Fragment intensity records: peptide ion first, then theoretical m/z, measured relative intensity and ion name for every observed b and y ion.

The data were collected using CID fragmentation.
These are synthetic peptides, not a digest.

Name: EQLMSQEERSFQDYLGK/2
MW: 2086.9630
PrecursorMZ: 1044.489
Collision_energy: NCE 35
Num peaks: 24
317.218 10 y3
371.193 5 b3
480.282 100 y4
595.309 25 y5
723.367 10 y6
747.338 5 b12^2
793.876 10 y13^2
804.852 15 b13^2
846.366 10 b7
870.436 15 y7
886.383 10 b14^2
957.468 25 y8
971.436 25 b16^2
975.409 5 b8
1113.569 35 y9
1131.510 15 b9
1218.542 10 b10
1242.611 25 y10
1365.610 20 b11
1371.654 10 y11
1493.669 20 b12
1586.745 15 y13
1608.696 50 b13
1771.759 10 b14

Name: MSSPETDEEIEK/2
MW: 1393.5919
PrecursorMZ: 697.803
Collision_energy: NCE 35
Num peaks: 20
219.080 5 b2
276.155 3 y2
306.112 5 b3
389.239 3 y3
518.282 3 y4
532.207 2 b5
545.251 84 y9^2
588.767 100 y10^2
632.283 5 y11^2
647.325 7 y5
748.282 3 b7
762.352 9 y6
863.399 22 y7
992.442 7 y8
1006.367 3 b9
1089.495 74 y9
1119.451 3 b10
1176.527 26 y10
1248.494 3 b11
1263.559 10 y11

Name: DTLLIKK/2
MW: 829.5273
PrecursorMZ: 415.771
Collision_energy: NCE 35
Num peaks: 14
147.113 16 y1
217.082 24 b2
275.208 14 y2
307.734 10 y5^2
330.166 23 b3
342.718 2 b6^2
358.257 100 y6^2
388.292 47 y3
443.250 24 b4
501.376 82 y4
556.334 13 b5
614.460 78 y5
684.429 5 b6
715.508 1 y6

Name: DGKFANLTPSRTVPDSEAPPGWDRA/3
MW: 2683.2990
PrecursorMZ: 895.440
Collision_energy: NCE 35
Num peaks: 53
301.151 2 b3
361.183 2 y3
399.698 10 y7^2
424.219 1 b8^2
448.219 9 b4
472.745 2 b9^2
499.738 2 y9^2
516.261 1 b10^2
519.256 9 b5
543.254 2 y10^2
547.262 2 y4
594.312 3 b11^2
600.768 2 y11^2
604.284 3 y5
633.299 3 b6
644.836 4 b12^2
649.294 12 y12^2
694.370 33 b13^2
698.828 2 y13^2
701.337 14 y6
742.896 4 b14^2
746.383 12 b7
749.352 4 y14^2
798.389 58 y7
800.410 29 b15^2
827.403 5 y15^2
843.926 4 b16^2
847.431 11 b8
869.426 25 y8
870.919 14 y16^2
908.447 4 b17^2
919.445 77 y17^2
944.484 26 b9
969.969 84 y18^2
992.492 5 b19^2
998.469 5 y9
1026.511 38 y19^2
1031.516 2 b10
1041.019 4 b20^2
1069.529 2 b21^2
1083.532 65 y20^2
1085.501 45 y10
1119.051 80 y21^2
1162.569 3 b22^2
1187.617 1 b11
1192.585 100 y22^2
1200.528 4 y11
1220.082 8 b23^2
1288.664 2 b12
1297.581 64 y12
1387.733 15 b13
1396.649 2 y13
1886.924 3 b18

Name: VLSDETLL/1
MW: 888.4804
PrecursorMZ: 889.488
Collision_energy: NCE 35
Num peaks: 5
415.219 3 b4
544.261 6 b5
645.309 29 b6
677.335 4 y6
758.393 100 b7

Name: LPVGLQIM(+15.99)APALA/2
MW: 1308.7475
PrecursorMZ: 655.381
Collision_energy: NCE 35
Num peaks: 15
203.139 2 y2
310.213 1 b3
367.234 37 b4
371.229 13 y4
442.266 17 y5
480.318 30 b5
589.301 56 y6
608.377 80 b6
702.385 96 y7
721.461 57 b7
830.444 27 y8
868.496 17 b8
939.533 19 b9
943.528 100 y9
1107.623 22 b11

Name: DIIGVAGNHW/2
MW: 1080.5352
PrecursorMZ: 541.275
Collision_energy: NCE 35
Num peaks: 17
205.097 6 y1
229.118 30 b2
342.202 28 b3
399.224 14 b4
427.219 97 y8^2
439.230 3 b9^2
456.199 9 y3
483.761 1 y9^2
498.292 71 b5
513.220 77 y4
569.329 48 b6
584.258 100 y5
626.351 6 b7
683.326 13 y6
740.394 83 b8
853.432 38 y8
877.453 17 b9

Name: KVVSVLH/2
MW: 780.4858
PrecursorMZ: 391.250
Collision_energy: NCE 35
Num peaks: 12
156.077 48 y1
228.171 10 b2
269.161 12 y2
313.715 1 b6^2
327.239 10 b3
368.229 11 y3
414.271 1 b4
455.261 25 y4
513.340 22 b5
554.330 100 y5
626.424 39 b6
653.398 78 y6